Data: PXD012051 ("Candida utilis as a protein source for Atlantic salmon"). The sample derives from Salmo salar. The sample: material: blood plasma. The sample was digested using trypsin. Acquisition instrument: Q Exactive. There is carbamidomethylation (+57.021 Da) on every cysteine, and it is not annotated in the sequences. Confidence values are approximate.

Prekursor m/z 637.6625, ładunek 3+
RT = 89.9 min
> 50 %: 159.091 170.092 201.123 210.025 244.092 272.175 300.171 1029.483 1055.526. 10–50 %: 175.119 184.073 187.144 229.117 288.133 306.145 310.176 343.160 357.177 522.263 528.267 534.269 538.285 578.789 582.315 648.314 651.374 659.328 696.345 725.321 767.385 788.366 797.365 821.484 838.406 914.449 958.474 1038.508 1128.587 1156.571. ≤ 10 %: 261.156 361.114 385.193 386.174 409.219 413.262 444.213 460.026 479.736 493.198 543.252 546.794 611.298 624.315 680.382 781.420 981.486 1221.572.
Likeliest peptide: IWLDQVTPGLEHNFNK [99%]
Modifications: none; Chemical formula: C88H131N23O25; Source protein: Metalloendopeptidase (LOC106571464, A0A1S3MA64); Taxon: Salmo salar; Neutral mass: 1909.966 Da; Residues the ladder does not order: I1-W2, D4-V6, G9-L10, N13-F14, N15-K16
Fragment annotation: 159.091 (imm(W)) | 261.156 (y2) | 272.175 (a2) | 300.171 (b2) | 343.160 (internal-DQV) | 357.177 (internal-LDQ) | 386.174 (y6-NH3²⁺) | 413.262 (b3) | 479.736 (y8²⁺) | 522.263 (y4) | 528.267 (y9²⁺) | 534.269 (internal-PGLEH) | 543.252 (internal-WLDQ) | 578.789 (y10²⁺) | 648.314 (internal-PGLEHN) | 659.328 (y5) | 788.366 (y6) | 958.474 (y8) | 1038.508 (y9-NH3) | 1055.526 (y9) | 1156.571 (y10)